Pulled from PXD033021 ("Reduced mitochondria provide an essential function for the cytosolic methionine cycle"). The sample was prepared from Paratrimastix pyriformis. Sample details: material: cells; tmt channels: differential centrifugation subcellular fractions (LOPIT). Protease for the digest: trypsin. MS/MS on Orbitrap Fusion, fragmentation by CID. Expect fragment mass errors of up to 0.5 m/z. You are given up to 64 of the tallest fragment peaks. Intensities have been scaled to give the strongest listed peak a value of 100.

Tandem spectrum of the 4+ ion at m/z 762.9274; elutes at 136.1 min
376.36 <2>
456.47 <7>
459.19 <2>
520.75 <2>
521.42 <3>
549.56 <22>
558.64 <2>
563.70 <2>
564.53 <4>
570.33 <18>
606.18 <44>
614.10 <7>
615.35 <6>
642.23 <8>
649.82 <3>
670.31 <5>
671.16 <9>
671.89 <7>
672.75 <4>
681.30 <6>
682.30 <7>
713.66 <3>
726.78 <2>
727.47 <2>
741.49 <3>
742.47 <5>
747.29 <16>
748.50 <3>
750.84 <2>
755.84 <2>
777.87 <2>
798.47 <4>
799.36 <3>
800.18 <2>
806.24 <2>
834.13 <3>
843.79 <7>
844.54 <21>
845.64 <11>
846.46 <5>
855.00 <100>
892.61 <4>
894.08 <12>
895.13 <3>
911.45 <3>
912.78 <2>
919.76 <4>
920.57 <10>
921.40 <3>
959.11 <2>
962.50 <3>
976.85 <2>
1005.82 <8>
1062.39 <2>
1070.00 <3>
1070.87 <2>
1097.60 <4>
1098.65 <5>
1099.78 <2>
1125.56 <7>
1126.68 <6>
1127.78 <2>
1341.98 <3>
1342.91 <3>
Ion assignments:
- 376.36: y1
- 806.24: y12(2+)
- 570.33: y13(3+)
- 741.49: b5
- 798.47: b6
- 1097.60: b9
- 549.56: b9(2+)
- 606.18: b10(2+)
Peptide call: [+229.1629]-ILVEGGLEGLMPGTISQQLQHNQK[+229.1629]
Posterior probability: 90%
Modifications: a TMT 6/10/11-plex tag on the N-terminus and a TMT 6/10/11-plex tag on K24; Molecular formula: C128[13C]8H228N34[15N]2O40S; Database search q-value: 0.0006; Protein: Scavenger mRNA decapping enzyme (PAPYR_3683, A0ABQ8UPB1); Organism: Paratrimastix pyriformis; Precursor neutral mass: 3047.680 Da; Residues the ladder does not order: I1-G5, L7-G9, G13-Q23